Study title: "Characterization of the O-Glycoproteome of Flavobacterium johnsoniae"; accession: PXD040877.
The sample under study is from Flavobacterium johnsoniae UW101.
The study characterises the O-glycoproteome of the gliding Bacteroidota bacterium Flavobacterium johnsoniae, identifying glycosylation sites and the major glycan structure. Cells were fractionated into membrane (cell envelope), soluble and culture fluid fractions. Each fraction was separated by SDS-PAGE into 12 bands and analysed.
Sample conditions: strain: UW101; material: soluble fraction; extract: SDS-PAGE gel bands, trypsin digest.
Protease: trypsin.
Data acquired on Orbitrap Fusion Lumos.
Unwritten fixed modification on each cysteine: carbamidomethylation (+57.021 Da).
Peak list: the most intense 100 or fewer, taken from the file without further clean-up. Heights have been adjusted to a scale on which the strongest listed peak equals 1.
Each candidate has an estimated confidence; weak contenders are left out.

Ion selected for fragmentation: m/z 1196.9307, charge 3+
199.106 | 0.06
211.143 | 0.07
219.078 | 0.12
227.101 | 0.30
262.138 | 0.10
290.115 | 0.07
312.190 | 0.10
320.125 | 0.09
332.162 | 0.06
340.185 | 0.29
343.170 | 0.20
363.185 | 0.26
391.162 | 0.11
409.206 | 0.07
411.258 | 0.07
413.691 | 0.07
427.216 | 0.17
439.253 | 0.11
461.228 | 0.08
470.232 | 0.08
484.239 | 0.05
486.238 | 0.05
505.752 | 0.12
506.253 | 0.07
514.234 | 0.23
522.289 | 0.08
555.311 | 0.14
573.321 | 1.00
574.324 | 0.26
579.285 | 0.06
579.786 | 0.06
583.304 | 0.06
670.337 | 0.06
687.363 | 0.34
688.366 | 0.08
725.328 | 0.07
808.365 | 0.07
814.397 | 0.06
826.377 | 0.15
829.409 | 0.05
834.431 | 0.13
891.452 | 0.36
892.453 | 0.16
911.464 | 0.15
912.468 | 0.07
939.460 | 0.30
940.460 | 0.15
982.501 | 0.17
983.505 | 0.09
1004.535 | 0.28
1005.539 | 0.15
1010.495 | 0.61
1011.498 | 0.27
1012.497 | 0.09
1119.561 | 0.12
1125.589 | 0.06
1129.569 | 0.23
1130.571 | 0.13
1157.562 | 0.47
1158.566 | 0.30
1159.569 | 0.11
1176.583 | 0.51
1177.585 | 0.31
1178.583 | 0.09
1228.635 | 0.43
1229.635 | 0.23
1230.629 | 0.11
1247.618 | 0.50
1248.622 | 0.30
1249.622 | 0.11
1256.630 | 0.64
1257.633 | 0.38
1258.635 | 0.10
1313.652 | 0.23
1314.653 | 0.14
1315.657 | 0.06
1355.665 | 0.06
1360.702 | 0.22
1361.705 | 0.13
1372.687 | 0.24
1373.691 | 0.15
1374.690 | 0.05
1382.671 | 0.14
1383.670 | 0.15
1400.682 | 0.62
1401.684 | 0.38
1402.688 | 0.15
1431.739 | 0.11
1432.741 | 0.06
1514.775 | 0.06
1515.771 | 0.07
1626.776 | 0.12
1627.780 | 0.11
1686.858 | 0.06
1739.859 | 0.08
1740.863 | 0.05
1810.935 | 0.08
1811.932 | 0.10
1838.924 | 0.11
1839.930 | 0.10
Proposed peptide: RADGNPNTLAFVGSPELVTAM[Oxidation]AIAGDLGFNPLTDK [firm, 99%]
Modified residues: oxidation on M21 | Chemical formula: C157H250N42O52S | Calculated monoisotopic mass: 3587.7930 Da | Explained intensity: 96% | Bonds covered: 25 of 34 | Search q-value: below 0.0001 | Protein match: Aconitate hydratase A (Fjoh_1952, A5FII8) | Neutral mass: 3587.770 Da
Labelled peaks:
199.11 → internal PE-CO
211.14 → internal PL
219.08 → internal AM[Oxidation]
227.10 → internal PE
262.14 → y_2
290.12 → internal AM[Oxidation]A
312.19 → internal PLT
320.13 → internal TAM[Oxidation]
332.16 → internal M[Oxidation]AI
340.19 → internal PEL
343.17 → b_3
363.19 → y_3
391.16 → internal TAM[Oxidation]A
409.21 → y_7-NH3++
413.69 → b_8++
427.22 → internal SPEL
439.25 → internal PELV
461.23 → b_9-H2O++
470.23 → b_9++
486.24 → a_5
505.75 → b_10++
506.25 → b_10++ 13C
514.23 → b_5
555.31 → y_5-H2O
573.32 → y_5
574.32 → y_5 13C
579.29 → b_11++
579.79 → b_11++ 13C
670.34 → y_6-NH3
687.36 → y_6
688.37 → y_6 13C
725.33 → b_7
808.37 → b_8-H2O
826.38 → b_8
834.43 → y_7
891.45 → y_8
892.45 → y_8 13C
911.46 → a_9
912.47 → a_9 13C
939.46 → b_9
940.46 → b_9 13C
982.50 → a_10
983.51 → a_10 13C
1004.54 → y_9
1005.54 → y_9 13C
1010.50 → b_10
1011.50 → b_10 13C
1012.50 → b_10 13C2
1119.56 → y_10
1129.57 → y_22-H2O++
1157.56 → b_11
1158.57 → b_11 13C
1159.57 → b_11 13C2
1176.58 → y_11
1177.59 → y_11 13C
1178.58 → y_11 13C2
1228.64 → a_12
1229.64 → a_12 13C
1230.63 → a_12 13C2
1247.62 → y_12
1248.62 → y_12 13C
1249.62 → y_12 13C2
1256.63 → b_12
1257.63 → b_12 13C
1258.64 → b_12 13C2
1313.65 → b_13
1314.65 → b_13 13C
1315.66 → b_13 13C2
1360.70 → y_13
1361.71 → y_13 13C
1372.69 → a_14
1373.69 → a_14 13C
1374.69 → a_14 13C2
1382.67 → b_14-H2O
1383.67 → b_14-H2O 13C
1400.68 → b_14
1401.68 → b_14 13C
1402.69 → b_14 13C2
1431.74 → y_14
1432.74 → y_14 13C
1514.78 → y_15-CH4SO
1515.77 → y_15-CH4SO 13C
1626.78 → b_16
1627.78 → b_16 13C
1686.86 → y_17-CH4SO
1739.86 → b_17
1740.86 → b_17 13C
1810.94 → a_18
1811.93 → a_18 13C
1838.92 → b_18
1839.93 → b_18 13C